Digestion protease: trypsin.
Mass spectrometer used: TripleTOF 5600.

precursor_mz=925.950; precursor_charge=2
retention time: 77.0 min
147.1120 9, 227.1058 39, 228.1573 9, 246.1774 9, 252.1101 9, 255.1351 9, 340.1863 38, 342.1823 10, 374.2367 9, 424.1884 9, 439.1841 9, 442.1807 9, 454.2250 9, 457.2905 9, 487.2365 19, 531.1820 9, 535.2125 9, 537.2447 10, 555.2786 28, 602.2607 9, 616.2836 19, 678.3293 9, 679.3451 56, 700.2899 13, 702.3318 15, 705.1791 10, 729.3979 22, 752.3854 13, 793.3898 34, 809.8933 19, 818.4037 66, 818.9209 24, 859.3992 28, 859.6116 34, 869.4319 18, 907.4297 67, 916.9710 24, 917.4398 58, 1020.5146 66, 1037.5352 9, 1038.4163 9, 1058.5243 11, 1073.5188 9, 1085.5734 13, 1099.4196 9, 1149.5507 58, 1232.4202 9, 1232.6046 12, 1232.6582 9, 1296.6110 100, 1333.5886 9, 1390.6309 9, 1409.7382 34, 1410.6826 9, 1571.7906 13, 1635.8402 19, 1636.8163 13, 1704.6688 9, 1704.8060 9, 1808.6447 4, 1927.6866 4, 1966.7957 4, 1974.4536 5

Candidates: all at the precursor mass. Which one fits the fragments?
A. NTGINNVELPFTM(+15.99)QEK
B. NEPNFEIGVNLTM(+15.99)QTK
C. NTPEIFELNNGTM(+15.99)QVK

C
Matched ions (b and y): 3 for A, 3 for B and 15 for C.

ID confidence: 99%
Ion assignments:
ion	m/z
y1	147.1120
y2	246.1774
PEI internal	340.1863
y3	374.2367
b4-18	424.1884
y8(2+)	454.2250
b5	555.2786
y6	679.3451
b6	702.3318
y7	793.3898
y14-17(2+)	809.8933
y14(2+)	818.4037
y8	907.4297
precursor-17(2+)	917.4398
y9	1020.5146
b9	1058.5243
y10	1149.5507
y11	1296.6110
b15	1704.8060